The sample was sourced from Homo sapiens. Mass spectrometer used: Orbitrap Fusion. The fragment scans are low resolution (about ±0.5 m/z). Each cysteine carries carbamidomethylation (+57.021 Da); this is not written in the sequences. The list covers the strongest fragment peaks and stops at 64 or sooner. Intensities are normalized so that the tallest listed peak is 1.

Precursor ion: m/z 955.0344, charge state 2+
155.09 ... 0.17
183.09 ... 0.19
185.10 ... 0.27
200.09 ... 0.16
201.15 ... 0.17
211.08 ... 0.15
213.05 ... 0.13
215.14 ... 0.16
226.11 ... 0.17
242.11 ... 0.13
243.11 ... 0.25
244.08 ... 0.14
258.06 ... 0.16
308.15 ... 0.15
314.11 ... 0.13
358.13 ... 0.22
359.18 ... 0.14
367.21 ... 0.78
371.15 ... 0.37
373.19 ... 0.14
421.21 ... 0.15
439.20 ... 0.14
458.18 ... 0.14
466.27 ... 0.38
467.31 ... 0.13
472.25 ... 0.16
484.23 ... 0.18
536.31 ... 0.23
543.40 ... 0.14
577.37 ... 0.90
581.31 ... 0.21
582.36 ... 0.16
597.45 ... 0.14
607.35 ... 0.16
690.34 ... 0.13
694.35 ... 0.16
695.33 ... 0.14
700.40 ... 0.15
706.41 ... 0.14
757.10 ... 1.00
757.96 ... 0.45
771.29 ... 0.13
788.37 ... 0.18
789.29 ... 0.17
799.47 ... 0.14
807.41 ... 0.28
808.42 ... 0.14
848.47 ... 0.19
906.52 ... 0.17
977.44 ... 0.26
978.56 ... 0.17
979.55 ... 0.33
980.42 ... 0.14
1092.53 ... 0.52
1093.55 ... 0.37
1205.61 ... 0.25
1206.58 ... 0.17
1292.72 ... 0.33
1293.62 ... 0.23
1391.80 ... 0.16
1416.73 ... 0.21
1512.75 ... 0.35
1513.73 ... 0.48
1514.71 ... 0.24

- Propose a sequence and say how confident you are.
  LEQFVSILMASIPLPDK[Label:13C(6)15N(2)]
Estimated confidence: 0.99
Next best: none found

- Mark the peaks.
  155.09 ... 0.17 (y1)
183.09 ... 0.19 (unassigned)
185.10 ... 0.27 (unassigned)
200.09 ... 0.16 (unassigned)
201.15 ... 0.17 (unassigned)
211.08 ... 0.15 (unassigned)
213.05 ... 0.13 (unassigned)
215.14 ... 0.16 (a2)
226.11 ... 0.17 (b2-NH3)
242.11 ... 0.13 (unassigned)
243.11 ... 0.25 (b2)
244.08 ... 0.14 (unassigned)
258.06 ... 0.16 (unassigned)
308.15 ... 0.15 (unassigned)
314.11 ... 0.13 (unassigned)
358.13 ... 0.22 (unassigned)
359.18 ... 0.14 (unassigned)
367.21 ... 0.78 (y3)
371.15 ... 0.37 (b3)
373.19 ... 0.14 (unassigned)
421.21 ... 0.15 (unassigned)
439.20 ... 0.14 (unassigned)
458.18 ... 0.14 (unassigned)
466.27 ... 0.38 (unassigned)
467.31 ... 0.13 (unassigned)
472.25 ... 0.16 (unassigned)
484.23 ... 0.18 (unassigned)
536.31 ... 0.23 (unassigned)
543.40 ... 0.14 (unassigned)
577.37 ... 0.90 (y5)
581.31 ... 0.21 (unassigned)
582.36 ... 0.16 (unassigned)
597.45 ... 0.14 (unassigned)
607.35 ... 0.16 (unassigned)
690.34 ... 0.13 (y6)
694.35 ... 0.16 (unassigned)
695.33 ... 0.14 (unassigned)
700.40 ... 0.15 (unassigned)
706.41 ... 0.14 (unassigned)
757.10 ... 1.00 (unassigned)
757.96 ... 0.45 (unassigned)
771.29 ... 0.13 (unassigned)
788.37 ... 0.18 (unassigned)
789.29 ... 0.17 (unassigned)
799.47 ... 0.14 (b7-H2O)
807.41 ... 0.28 (unassigned)
808.42 ... 0.14 (unassigned)
848.47 ... 0.19 (y8)
906.52 ... 0.17 (unassigned)
977.44 ... 0.26 (unassigned)
978.56 ... 0.17 (unassigned)
979.55 ... 0.33 (y9)
980.42 ... 0.14 (y9+i)
1092.53 ... 0.52 (y10)
1093.55 ... 0.37 (y10+i)
1205.61 ... 0.25 (y11)
1206.58 ... 0.17 (y11+i)
1292.72 ... 0.33 (y12)
1293.62 ... 0.23 (y12+i)
1391.80 ... 0.16 (y13)
1416.73 ... 0.21 (unassigned)
1512.75 ... 0.35 (unassigned)
1513.73 ... 0.48 (unassigned)
1514.71 ... 0.24 (unassigned)

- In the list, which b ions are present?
  b2 and b3.

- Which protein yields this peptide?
  Purine nucleoside phosphorylase (PNP, P00491), residues 271 to 287.